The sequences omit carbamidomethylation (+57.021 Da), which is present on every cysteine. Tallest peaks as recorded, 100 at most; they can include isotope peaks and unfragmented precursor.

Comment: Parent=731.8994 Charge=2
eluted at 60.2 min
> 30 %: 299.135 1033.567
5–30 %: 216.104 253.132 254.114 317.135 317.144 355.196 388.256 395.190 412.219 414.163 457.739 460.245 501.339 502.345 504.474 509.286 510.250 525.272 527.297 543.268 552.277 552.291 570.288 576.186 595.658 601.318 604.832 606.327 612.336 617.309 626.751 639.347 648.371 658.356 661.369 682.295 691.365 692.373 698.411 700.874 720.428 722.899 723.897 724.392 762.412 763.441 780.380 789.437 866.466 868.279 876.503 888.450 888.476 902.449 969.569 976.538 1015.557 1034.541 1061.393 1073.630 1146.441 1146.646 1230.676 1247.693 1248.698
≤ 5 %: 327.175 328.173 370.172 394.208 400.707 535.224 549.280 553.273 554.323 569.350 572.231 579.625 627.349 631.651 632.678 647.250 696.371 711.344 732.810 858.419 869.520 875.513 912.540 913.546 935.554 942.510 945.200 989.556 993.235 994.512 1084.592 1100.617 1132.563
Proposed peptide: TNTIGTLNM(+15.99)LGLAK
Match probability: 0.99
Mods: oxidation on M9; Chemical formula: C62H111N17O21S; Mass error: -1.3 ppm; Share of listed intensity explained: 41%; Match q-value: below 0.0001; Protein match: UDP-glucuronic acid decarboxylase 1 (UXS1, A0AAA9T394); Protein positions: 178-191; Protein's organism: Bos taurus; Measured neutral mass: 1461.784 Da; Stretches of unproven order: T1-N2, L12-K14
Marked peaks:
y4	388.256
y5	501.339
y6	648.371
y7	762.412
y8	875.513
y9	976.538
y10	1033.567
y11	1146.646
y12	1247.693
b3	317.144
b11	1132.563
y10-CH4SO	969.569
y10-H2O	1015.557
y12-NH3	1230.676
b3-H2O	299.135
b4-H2O	412.219
b6-H2O	570.288
precursor-H2O^2	722.899
y12 13C	1248.698

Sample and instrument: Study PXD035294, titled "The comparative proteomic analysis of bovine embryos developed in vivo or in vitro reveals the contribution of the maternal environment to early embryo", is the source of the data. Organism of origin: Bos taurus. Digestion was done with trypsin. Recorded on timsTOF.